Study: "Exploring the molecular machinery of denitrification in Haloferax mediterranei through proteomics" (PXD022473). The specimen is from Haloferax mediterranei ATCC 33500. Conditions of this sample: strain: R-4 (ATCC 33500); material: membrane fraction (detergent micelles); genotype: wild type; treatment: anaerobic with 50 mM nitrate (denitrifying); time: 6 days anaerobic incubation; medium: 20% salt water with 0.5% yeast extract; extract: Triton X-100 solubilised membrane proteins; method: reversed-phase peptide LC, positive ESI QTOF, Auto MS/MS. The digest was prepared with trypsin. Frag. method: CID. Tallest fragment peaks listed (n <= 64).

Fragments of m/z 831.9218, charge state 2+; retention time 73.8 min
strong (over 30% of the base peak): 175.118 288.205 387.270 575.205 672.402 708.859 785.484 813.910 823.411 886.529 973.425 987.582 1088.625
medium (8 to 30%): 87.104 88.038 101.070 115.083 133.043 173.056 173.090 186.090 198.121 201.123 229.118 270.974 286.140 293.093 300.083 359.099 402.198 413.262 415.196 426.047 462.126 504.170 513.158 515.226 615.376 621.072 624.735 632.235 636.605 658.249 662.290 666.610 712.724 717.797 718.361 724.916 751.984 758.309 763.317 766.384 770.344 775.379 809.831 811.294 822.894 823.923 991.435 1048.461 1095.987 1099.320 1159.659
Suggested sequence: LDC(+57.02)DATTTLGEVVLR
Estimated probability: 0.99
Also possible: nothing close
PTMs: carbamidomethylation on C3
Chemical formula: C69H119N19O26S
Calculated monoisotopic mass: 1661.8294 Da
From protein: Bifunctional protein GlmU (rffH1, I3R6G0)
Neutral mass: 1661.829 Da
Order not fixed by the main ion series: C3-D4, E11-V12
Interpreted peaks: 88.04 -> D immonium, 133.04 -> C(cam) immonium, 173.09 -> int AT, 175.12 -> y1+, 201.12 -> a2+, 229.12 -> b2+, 286.14 -> int GEV, 288.21 -> y2+, 387.27 -> y3+, 462.13 -> int DC(+57.02)DA, 504.17 -> b4+, 575.21 -> b5+, 615.38 -> y5+, 658.25 -> b6-H2O+, 672.40 -> y6+, 708.86 -> y13-H2O++, 766.38 -> y14-H2O++, 775.38 -> y14++, 785.48 -> y7+, 823.41 -> p-NH3++, 886.53 -> y8+, 973.43 -> b9-H2O+, 987.58 -> y9+, 991.44 -> b9+, 1048.46 -> b10+, 1088.63 -> y10+, 1159.66 -> y11+